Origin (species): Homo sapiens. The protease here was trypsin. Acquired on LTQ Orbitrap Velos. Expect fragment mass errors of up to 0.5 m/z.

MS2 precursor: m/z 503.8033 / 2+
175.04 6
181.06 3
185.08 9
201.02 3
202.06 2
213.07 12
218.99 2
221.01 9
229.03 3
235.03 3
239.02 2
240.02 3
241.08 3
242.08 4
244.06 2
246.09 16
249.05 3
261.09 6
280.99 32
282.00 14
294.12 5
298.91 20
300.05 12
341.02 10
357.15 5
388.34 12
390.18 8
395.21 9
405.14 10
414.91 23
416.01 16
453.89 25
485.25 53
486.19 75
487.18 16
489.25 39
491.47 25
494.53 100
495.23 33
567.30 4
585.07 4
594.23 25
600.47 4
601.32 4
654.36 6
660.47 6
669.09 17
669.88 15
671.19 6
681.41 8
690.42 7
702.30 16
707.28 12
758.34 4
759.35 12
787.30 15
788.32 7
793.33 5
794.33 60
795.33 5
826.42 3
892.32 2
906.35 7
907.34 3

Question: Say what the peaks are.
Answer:
181.06 y1
294.12 y2
395.21 y3
707.28 y7
794.33 y8
213.07 b2
300.05 b3
357.15 b4
826.42 b9
594.23 b7-H2O
185.08 a2
494.53 precursor-H2O 2+
795.33 y8 iso1

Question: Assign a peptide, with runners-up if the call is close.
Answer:
#1 LVSGPGTTLR(+6), 99%

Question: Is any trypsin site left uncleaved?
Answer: No missed sites.

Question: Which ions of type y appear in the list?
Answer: y1, y2, y3, y7 and y8.

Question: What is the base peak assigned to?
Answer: That peak, m/z 494.53, is precursor-H2O 2+: the whole peptide after loss of water.

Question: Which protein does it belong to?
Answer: Kinesin-like protein KIF26A (KIF26A, Q9ULI4), residues 87 to 96.